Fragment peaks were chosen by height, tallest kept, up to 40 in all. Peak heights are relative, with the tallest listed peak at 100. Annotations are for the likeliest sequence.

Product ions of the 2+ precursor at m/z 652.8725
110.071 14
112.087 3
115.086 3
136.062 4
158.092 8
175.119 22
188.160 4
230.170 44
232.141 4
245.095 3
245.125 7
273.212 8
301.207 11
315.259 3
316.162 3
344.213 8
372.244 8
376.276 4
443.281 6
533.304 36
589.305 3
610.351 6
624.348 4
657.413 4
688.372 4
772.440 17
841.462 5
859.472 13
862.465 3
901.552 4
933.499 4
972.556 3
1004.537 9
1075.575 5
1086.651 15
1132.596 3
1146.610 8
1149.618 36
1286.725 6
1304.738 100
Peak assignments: imm R-NH3 = 112.087 | y1-NH3 = 158.092 | y1 = 175.119 | cleaved tag = 230.170 | y2-NH3 = 245.125 | a1 = 273.212 | b1 = 301.207 | y3-NH3 = 316.162 | b2 = 372.244 | b3 = 443.281 | y5 = 533.304 | b5 = 657.413 | b6 = 772.440 | b7-H2O = 841.462 | b7 = 859.472 | y8 = 862.465 | y9 = 933.499 | b8 = 972.556 | y10 = 1004.537 | precursor = 1304.738
Assignment: (tmt)-AAATIDSLASR, 99%
Calculated monoisotopic mass: 1303.7299 Da
Matched intensity: 69%
From protein: Mediator of RNA polymerase II transcription subunit 17 (MED17, Q9NVC6)
Species: Homo sapiens
Measured neutral mass: 1303.730 Da

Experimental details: Source species: Homo sapiens. Recorded for this sample: material: esophageal biopsy; multiplexed: Barrett's esophagus, paired adjacent normal and non-Barrett's control biopsies. Protein cleavage by trypsin. What were the spectra measured on? Q Exactive HF-X. Fragment m/z values are singly charged equivalents where a charge could be assigned, and as recorded otherwise.